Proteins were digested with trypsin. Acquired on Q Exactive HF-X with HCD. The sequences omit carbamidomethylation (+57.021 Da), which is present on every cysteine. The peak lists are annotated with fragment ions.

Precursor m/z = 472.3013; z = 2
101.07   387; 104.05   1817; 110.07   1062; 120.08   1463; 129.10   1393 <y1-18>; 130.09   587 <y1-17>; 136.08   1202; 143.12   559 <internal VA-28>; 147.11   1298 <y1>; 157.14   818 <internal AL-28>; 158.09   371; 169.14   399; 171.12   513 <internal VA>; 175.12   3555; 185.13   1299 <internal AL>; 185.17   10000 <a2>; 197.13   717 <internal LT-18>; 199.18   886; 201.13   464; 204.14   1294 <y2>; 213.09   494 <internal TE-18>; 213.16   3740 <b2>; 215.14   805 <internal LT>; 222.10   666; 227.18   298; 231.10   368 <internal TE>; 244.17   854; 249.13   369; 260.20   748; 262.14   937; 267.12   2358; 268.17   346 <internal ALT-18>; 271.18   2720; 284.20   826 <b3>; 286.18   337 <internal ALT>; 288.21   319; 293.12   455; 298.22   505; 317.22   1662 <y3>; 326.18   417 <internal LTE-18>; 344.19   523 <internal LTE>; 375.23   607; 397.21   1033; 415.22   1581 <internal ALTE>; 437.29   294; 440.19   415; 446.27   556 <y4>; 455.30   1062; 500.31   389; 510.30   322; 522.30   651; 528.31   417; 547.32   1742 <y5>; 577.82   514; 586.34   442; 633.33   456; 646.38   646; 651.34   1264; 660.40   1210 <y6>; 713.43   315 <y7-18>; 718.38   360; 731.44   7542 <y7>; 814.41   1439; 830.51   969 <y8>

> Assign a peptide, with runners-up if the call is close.
LVALTEIGK [99%]
Likely interfering peptide: MYEFLDK (2+), giving 262.14 = y2; 375.23 = y3; 522.30 = y4; 651.34 = y5; 814.41 = y6